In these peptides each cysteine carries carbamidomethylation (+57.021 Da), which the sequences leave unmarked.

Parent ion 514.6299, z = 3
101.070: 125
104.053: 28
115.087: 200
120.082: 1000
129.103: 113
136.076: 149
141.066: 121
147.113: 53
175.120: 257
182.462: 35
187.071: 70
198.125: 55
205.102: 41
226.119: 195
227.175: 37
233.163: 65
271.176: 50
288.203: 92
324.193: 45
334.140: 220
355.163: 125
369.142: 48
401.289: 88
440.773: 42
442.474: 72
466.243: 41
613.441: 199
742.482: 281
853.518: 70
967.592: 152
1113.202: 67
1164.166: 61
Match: ADFLQPQEVLLIR
Estimated confidence: very high
Next best: n/a
PTMs: none; Elemental formula: C71H116N18O20; Theoretical neutral mass: 1540.8613 Da; Precursor mass error: +4.2 ppm; Share of listed intensity explained: 72%; Bonds covered: 8 of 12; Source protein: shikimate dehydrogenase (NADP(+)) (FUT82_02890, A0A0B7H2V4); Location: 35-47; Observed mass: 1540.868 Da
Ion assignments:
175.120 → y1
288.203 → y2
401.289 → y3
613.441 → y5
742.482 → y6
967.592 → y8
187.071 → b2
334.140 → b3
271.176 → y2-NH3
853.518 → y7-NH3
198.125 → int. QP-CO
226.119 → int. QP
227.175 → int. LL
355.163 → int. PQE
101.070 → immonium Q
120.082 → immonium F

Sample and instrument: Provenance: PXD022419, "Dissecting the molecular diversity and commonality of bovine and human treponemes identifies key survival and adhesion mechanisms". Recorded for this sample: material: cell pellet. Peptides were generated by digestion with trypsin. Data were collected on Q Exactive.